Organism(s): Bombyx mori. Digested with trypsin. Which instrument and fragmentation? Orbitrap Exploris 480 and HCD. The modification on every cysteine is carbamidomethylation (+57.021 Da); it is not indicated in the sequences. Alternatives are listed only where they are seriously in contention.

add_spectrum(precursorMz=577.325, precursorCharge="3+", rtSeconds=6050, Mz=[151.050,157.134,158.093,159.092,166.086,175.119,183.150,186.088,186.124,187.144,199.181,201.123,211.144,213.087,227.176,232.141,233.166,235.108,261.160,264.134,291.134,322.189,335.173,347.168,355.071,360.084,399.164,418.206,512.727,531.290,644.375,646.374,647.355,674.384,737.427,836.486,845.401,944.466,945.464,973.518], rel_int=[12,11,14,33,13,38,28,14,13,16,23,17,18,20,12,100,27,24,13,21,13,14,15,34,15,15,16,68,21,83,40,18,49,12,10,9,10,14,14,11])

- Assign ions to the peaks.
  175.119 y1 +R
232.141 y2 +G
347.168 y3 +N[+0.9840]
418.206 y4 +A
531.290 y5 +I
644.375 y6 +L
186.124 b2 +GK
674.384 b6
973.518 b9 +NAN
158.093 y1-NH3
186.088 NA internal
199.181 LL-CO internal
227.176 LL internal
233.166 LF-CO internal
261.160 LF internal

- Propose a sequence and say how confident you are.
  GKDLFLNANLLIAN[+0.9840]GR (0.99)

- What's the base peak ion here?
  The peak at m/z 232.141 is y2: the last 2 residues (GR), charge 1+.

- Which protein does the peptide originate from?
  ATP-binding cassette sub-family F member 1 (101746856, A0A8R2ANH0), residues 367 to 382.

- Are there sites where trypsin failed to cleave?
  1, C-terminal to K2.